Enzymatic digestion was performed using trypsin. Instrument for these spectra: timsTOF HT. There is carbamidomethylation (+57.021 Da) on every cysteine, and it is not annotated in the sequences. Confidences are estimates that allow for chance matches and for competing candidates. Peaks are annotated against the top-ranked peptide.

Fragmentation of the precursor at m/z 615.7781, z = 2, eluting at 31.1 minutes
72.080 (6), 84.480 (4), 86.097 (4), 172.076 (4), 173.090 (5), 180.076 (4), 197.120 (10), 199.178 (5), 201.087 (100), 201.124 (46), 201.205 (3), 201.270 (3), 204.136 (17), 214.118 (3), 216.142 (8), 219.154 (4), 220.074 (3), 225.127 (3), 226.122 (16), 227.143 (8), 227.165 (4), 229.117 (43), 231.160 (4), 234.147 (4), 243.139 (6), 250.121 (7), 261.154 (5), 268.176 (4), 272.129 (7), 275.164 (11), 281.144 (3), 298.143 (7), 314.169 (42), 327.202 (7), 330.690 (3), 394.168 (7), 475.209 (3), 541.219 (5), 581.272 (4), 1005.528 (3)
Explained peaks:
m/z 72.080: V immonium
m/z 86.097: L/I immonium
m/z 173.090: a2
m/z 201.087: b2
m/z 234.147: y2
m/z 314.169: b3
m/z 327.202: int LVN
m/z 394.168: y3
m/z 541.219: y4
Leading candidate: AELVNYM[+15.9949]CSK 99%
Explained intensity: 41%
Backbone bonds with an ion: 5 of 9
Protein match: Albumin (LOC106041911, A0A8B9EC57)
Location: 286-295
Observed mass: 1229.542 Da
Residues whose order the peaks leave open: A1-E2, V4-Y6, S9-K10